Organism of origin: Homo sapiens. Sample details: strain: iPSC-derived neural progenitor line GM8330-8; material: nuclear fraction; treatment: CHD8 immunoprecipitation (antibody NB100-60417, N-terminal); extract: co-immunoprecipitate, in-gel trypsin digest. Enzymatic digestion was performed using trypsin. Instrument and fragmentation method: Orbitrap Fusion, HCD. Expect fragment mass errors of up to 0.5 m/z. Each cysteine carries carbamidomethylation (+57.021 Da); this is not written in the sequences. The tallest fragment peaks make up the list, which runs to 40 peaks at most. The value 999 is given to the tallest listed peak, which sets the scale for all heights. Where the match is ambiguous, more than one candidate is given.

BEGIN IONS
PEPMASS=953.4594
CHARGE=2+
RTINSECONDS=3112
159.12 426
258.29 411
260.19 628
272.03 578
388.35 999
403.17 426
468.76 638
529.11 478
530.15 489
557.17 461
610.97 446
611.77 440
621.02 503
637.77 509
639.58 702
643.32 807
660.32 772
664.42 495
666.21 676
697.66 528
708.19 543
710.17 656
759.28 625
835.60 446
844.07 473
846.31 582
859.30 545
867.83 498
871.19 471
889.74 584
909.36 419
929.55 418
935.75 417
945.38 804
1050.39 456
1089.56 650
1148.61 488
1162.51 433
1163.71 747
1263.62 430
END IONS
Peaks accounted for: no ion series assigned
Possible identities: no reliable match